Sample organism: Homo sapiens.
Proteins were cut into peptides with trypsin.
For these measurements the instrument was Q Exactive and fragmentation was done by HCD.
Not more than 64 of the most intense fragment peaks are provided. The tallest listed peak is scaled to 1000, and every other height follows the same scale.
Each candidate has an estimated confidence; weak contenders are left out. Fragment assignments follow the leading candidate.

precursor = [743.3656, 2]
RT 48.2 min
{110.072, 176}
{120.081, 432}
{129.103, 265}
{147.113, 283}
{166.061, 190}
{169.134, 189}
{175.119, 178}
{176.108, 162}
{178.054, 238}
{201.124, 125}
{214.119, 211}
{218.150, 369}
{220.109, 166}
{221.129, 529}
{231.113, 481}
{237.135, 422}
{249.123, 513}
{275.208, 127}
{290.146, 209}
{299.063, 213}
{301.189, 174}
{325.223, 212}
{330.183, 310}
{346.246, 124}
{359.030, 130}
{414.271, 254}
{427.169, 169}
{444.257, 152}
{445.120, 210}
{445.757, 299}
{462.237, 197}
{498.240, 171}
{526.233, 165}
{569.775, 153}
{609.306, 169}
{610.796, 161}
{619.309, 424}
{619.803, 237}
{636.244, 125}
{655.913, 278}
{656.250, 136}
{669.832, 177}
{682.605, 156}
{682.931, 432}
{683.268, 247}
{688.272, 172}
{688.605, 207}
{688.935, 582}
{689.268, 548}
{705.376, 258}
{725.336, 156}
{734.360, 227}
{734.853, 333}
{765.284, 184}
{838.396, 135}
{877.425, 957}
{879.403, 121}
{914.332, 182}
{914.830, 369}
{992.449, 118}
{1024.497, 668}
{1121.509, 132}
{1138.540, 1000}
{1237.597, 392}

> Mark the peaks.
- imm. F, 120.081
- y1-H2O, 129.103
- y1, 147.113
- int TV, 201.124
- int VN, 214.119
- a2, 221.129
- b2-H2O, 231.113
- b2, 249.123
- y2, 275.208
- b3-H2O, 330.183
- y3, 346.246
- b4, 462.237
- y10^2, 569.775
- b5, 609.306
- y11-NH3^2, 610.796
- y11^2, 619.309
- y12^2, 669.832
- y6, 705.376
- precursor-H2O^2, 734.360
- precursor-NH3^2, 734.853
- y8, 877.425
- y9, 1024.497
- y10-NH3, 1121.509
- y10, 1138.540
- y11, 1237.597

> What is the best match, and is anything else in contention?
- FTVNFGDTEEAKK | 99%

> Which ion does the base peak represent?
The peak at m/z 1138.540 is assigned to y10, which represents the last 10 residues (NFGDTEEAKK), charge 1+.

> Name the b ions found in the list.
b2, b4 and b5.

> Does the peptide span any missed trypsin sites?
After K12; 1 in total.